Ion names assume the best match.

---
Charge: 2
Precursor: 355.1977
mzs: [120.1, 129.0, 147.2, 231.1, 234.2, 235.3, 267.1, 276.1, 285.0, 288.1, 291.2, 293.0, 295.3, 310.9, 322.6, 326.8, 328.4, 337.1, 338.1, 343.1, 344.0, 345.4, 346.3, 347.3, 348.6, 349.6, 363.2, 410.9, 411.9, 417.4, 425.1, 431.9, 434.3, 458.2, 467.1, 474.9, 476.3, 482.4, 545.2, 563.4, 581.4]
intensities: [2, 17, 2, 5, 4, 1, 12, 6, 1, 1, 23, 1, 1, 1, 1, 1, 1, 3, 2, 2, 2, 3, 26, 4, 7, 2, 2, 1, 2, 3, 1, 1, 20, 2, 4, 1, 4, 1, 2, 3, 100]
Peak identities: {"234.2": "y2", "347.3": "y3", "434.3": "y4", "581.4": "y5", "291.2": "y5^2", "129.0": "b2", "276.1": "b3", "476.3": "b5", "458.2": "b5-H2O", "346.3": "parent-H2O^2", "120.1": "imm(F)"}
Rank 1: GAFSLSK - firm
Modifications: none; Chemical formula: C32H52N8O10; Mass error: +0.3 ppm; Cleavages seen: 4 of 6; Precursor neutral mass: 708.381 Da

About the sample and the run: Species listed for the study: Bathymodiolus thermophilus and Bathymodiolus azoricus. Experimental condition: material: gill tissue. enzyme=trypsin. Fragment m/z values are accurate only to about 0.5.